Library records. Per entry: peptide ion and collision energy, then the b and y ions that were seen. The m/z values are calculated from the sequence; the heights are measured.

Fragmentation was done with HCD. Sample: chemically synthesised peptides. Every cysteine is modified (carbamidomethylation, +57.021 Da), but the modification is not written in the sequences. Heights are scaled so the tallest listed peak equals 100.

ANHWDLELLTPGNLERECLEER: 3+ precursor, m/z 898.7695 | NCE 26
152.584 1 y2^2
175.119 6 y1
304.162 10 y2
323.146 35 b3
496.235 3 y7^2
509.226 14 b4
624.253 10 b5
737.337 11 b6
751.357 28 y12^2
801.881 21 y13^2
858.423 34 y14^2
866.379 10 b7
914.965 33 y15^2
979.463 46 b8
979.486 46 y16^2
1036.028 41 y17^2
1092.547 6 b9
1093.542 100 y18^2
1186.581 90 y19^2
1193.595 7 b10
1196.073 5 b20^2
1255.111 4 y20^2

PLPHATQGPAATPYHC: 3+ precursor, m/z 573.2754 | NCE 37
179.048 16 y1
211.144 23 b2
223.132 8 b4^2
258.650 4 b5^2
288.615 8 y4^2
308.197 1 b3
309.174 2 b6^2
316.107 100 y2
373.203 6 b7^2
401.714 9 b8^2
445.256 11 b4
450.240 9 b9^2
458.703 4 y8^2
479.171 15 y3
485.759 4 b10^2
516.293 8 b5
576.224 71 y4
617.341 5 b6
677.271 18 y5
705.815 2 y13^2
745.399 2 b7
748.308 15 y6
802.421 31 b8
819.345 13 y7
916.398 7 y8
970.510 2 b10
973.420 6 y9

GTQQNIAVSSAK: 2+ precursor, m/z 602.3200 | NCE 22
147.113 5 y1
159.076 9 b2
218.150 6 y2
287.135 11 b3
305.182 13 y3
392.214 64 y4
395.227 1 y8^2
415.194 14 b4
459.256 2 y9^2
491.282 22 y5
523.285 100 y10^2
529.237 10 b5
562.320 77 y6
573.809 10 y11^2
642.321 19 b6
675.404 25 y7
713.358 6 b7
789.446 42 y8
812.426 18 b8
899.458 4 b9
917.505 47 y9
986.490 1 b10
1045.564 8 y10
1057.527 1 b11

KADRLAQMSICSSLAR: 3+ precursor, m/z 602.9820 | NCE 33
175.119 64 y1
200.139 3 b2
246.156 9 y2
315.166 2 b3
328.198 6 b6^2
347.171 10 y6^2
359.240 14 y3
392.227 21 b7^2
403.713 3 y7^2
446.272 17 y4
457.747 10 b8^2
471.267 2 b4
501.263 24 b9^2
533.304 51 y5
557.805 4 b10^2
655.389 9 b6
693.335 100 y6
746.890 5 y13^2
783.447 17 b7
804.403 12 y14^2
806.419 28 y7
839.922 29 y15^2
893.451 30 y8
914.488 6 b8
1001.520 8 b9
1024.491 11 y9
1114.604 2 b10

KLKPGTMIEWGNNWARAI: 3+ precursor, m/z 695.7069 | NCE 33
132.102 12 y1
203.139 5 y2
242.186 16 b2
359.240 19 y3
370.281 15 b3
378.725 5 b7^2
430.277 54 y4
435.267 3 b8^2
499.789 7 b9^2
544.275 5 y9^2
592.828 5 b10^2
616.357 44 y5
678.361 6 b12^2
730.399 32 y6
756.444 25 b7
844.442 33 y7
869.528 16 b8
901.464 100 y8
922.467 4 y16^2
998.570 33 b9
1087.543 50 y9
1184.650 5 b10
1216.586 22 y10

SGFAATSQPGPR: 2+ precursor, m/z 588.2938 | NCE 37
145.061 5 b2
175.119 3 y1
272.172 4 y2
292.129 55 b3
329.193 4 y3
363.166 14 b4
371.696 1 y7^2
407.214 1 y8^2
426.246 74 y4
434.203 5 b5
535.251 1 b6
554.305 11 y5
641.337 50 y6
742.384 90 y7
813.421 100 y8
884.458 70 y9
1031.527 2 y10
1088.548 1 y11

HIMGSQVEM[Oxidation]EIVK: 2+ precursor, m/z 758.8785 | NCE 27
147.113 13 y1
246.181 16 y2
251.150 100 b2
359.265 6 y3
382.191 10 b3
488.308 2 y4
515.228 8 b9^2
526.244 2 b5
579.750 19 b10^2
636.292 7 b11^2
654.303 3 b6
685.826 2 b12^2
690.349 10 y12^2
753.371 8 b7
764.386 8 y6
863.454 3 y7
882.414 6 b8
1029.449 3 b9
1078.545 3 y9
1135.566 19 y10
1158.492 18 b10
1266.607 93 y11
1271.576 12 b11
1370.644 6 b12
1379.691 10 y12

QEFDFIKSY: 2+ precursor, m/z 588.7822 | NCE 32
182.081 44 y1
258.108 25 b2
269.113 53 y2
329.184 1 y5^2
397.208 100 y3
405.177 6 b3
454.729 1 b7^2
460.232 3 y7^2
498.245 5 b8^2
510.292 24 y4
520.204 6 b4
657.361 25 y5
667.272 5 b5
772.388 22 y6
780.356 3 b6
919.456 12 y7
995.483 1 b8
1048.499 3 y8